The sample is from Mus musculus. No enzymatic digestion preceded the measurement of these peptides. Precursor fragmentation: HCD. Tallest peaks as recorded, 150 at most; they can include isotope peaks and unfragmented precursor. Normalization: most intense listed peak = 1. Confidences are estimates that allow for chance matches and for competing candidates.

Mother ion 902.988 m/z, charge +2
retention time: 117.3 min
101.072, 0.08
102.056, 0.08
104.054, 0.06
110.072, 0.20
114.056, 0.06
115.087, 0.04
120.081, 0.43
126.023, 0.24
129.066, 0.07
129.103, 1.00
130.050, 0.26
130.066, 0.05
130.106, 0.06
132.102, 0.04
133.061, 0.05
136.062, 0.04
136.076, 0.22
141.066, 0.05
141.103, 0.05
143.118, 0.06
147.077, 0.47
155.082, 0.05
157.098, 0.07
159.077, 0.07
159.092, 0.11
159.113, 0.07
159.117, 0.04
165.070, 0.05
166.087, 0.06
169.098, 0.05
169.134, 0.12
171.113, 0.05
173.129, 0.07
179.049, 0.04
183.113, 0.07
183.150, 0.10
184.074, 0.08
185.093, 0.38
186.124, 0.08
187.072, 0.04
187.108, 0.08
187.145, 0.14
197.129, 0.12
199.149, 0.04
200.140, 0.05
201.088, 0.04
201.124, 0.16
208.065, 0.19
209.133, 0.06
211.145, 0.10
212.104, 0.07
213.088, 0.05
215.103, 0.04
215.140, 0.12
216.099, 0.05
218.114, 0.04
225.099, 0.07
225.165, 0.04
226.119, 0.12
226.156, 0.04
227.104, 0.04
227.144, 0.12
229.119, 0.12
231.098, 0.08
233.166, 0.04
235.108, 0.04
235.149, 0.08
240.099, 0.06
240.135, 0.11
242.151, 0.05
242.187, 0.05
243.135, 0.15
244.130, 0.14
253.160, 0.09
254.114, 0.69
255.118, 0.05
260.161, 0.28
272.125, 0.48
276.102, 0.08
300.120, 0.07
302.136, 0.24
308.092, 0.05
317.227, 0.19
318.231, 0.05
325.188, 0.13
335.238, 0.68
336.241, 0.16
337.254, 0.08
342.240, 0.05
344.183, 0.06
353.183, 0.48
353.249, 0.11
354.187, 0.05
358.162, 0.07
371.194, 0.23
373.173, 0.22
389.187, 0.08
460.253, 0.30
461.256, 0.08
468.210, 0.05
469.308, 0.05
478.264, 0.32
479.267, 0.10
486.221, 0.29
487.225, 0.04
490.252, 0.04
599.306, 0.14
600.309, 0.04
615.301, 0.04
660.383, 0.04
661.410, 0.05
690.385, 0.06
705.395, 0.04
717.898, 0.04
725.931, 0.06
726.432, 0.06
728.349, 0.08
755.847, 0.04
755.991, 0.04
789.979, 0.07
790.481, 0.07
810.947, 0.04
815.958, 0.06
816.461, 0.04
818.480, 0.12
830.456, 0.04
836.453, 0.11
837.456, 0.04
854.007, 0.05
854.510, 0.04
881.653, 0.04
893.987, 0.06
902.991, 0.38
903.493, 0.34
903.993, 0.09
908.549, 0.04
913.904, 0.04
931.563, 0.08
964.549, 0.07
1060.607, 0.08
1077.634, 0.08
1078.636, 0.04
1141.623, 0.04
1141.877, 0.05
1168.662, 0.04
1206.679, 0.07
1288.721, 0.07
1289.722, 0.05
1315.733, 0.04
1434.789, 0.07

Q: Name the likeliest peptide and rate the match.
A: [Acetyl]-AASVDLELKKAFTELQ - 0.99

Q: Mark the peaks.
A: 147.077 is y1, 260.161 is y2, 490.252 is y4, 836.453 is y7, 964.549 is y8, 1077.634 is y9, 1206.679 is y10, 660.383 is y11^2, 1434.789 is y12, 717.898 is y12^2, 810.947 is y14^2, 114.056 is b1, 185.093 is b2, 272.125 is b3, 371.194 is b4, 486.221 is b5, 599.306 is b6, 728.349 is b7, 1168.662 is b11, 1315.733 is b12, 129.066 is y1-18, 130.050 is y1-17, 242.151 is y2-18, 243.135 is y2-17, 1060.607 is y9-17, 254.114 is b3-18, 353.183 is b4-18, 468.210 is b5-18, 157.098 is a2, 244.130 is a3, 893.987 is precursor-18^2, 902.991 is precursor^2, 302.136 is int. SVD, 344.183 is int. TEL, 358.162 is int. DLE, 373.173 is int. ASVD, 101.072 is immonium Q, 102.056 is immonium E, 120.081 is immonium F, 255.118 is b3-18+i, 354.187 is b4-18+i, 487.225 is b5+i, 600.309 is b6+i, 837.456 is y7+i, 903.493 is precursor^2+i, 903.993 is precursor^2+2i, 1078.636 is y9+i

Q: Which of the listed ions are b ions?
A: b1, b2, b3, b4, b5, b6, b7, b11 and b12.

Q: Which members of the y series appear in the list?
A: y1, y2, y4, y7, y8, y9, y10, y11, y12 and y14.